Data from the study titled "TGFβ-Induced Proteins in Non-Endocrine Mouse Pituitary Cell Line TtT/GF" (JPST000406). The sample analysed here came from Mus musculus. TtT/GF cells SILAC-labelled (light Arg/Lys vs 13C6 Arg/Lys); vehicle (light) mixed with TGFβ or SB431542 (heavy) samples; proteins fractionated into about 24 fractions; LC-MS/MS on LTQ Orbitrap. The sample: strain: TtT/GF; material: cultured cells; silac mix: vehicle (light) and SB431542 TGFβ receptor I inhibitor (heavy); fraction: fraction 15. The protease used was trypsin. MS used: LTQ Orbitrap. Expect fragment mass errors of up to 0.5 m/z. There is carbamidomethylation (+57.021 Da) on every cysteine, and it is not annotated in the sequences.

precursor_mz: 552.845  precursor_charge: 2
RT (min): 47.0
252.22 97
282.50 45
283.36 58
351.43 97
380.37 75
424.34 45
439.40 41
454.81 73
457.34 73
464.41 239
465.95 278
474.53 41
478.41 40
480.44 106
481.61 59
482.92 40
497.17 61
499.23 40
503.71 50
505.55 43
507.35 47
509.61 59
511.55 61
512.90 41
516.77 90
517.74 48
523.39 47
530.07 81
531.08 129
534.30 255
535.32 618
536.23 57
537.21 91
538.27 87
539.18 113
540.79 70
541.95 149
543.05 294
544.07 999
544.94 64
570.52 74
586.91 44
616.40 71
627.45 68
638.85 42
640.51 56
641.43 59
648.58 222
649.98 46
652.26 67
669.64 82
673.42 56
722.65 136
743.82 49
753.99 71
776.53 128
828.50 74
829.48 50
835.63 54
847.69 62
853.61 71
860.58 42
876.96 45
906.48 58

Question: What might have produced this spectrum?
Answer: VGTAQLALVAR[Label:13C(6)] 0.99

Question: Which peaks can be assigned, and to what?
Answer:
252.22: y2
351.43: y3
439.40: b5-H2O
457.34: b5
464.41: y4
465.95: y9-H2O++
535.32: y5
536.23: y5 iso1
544.07: precursor-H2O++
570.52: b6
641.43: b7
648.58: y6
776.53: y7
835.63: b9-H2O
847.69: y8
853.61: b9

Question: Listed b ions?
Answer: b5, b6, b7 and b9.

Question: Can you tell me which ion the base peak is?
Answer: The peak at m/z 544.07 is precursor-H2O++: the whole peptide after loss of water.

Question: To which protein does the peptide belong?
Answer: Translation initiation factor eIF2B subunit delta (Eif2b4, Q61749), residues 419 to 429.

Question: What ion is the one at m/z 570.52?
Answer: Peak at m/z 570.52, assigned b6: the first 6 residues (VGTAQL), charge 1+.